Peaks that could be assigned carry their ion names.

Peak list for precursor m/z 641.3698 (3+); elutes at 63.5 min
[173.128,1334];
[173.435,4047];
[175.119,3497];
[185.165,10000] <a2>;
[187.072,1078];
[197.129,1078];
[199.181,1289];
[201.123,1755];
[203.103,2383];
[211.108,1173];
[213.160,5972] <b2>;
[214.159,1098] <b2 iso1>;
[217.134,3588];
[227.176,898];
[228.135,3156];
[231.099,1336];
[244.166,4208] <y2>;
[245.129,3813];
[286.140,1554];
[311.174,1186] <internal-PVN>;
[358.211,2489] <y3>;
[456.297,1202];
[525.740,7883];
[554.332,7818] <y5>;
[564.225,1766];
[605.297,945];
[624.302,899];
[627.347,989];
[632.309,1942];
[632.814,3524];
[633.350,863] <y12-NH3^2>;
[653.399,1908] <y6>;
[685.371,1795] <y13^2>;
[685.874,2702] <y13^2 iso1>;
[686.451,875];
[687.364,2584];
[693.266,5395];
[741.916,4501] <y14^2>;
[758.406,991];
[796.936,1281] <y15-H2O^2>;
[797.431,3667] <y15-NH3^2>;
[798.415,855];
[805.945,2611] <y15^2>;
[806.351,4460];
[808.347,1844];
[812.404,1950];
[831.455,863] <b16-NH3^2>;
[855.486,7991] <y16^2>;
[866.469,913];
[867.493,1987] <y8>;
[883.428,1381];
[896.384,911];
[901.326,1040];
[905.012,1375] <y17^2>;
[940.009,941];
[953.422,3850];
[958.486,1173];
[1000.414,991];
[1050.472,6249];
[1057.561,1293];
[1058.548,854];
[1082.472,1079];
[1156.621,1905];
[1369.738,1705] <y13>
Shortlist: {"LVVQISATDKDVVPVNPK": "99%"}
Share of listed intensity explained: 42%
Backbone bonds with an ion: 10 of 17
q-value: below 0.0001
Observed mass: 1921.088 Da
Order taken from the database: S6-K10, D11-V12, P14-V15, P17-K18

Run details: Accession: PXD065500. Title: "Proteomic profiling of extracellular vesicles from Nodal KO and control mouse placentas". Sample source (organism): Mus musculus. Extracellular vesicles were isolated from embryonic day 10.5 placentas of control mice and mice with a uterine-specific Nodal knockout. Proteomes of the vesicles were compared to see whether they reflect impaired placentation and midgestational pregnancy complications. Protease used: trypsin. Instrument for these spectra: Orbitrap Fusion.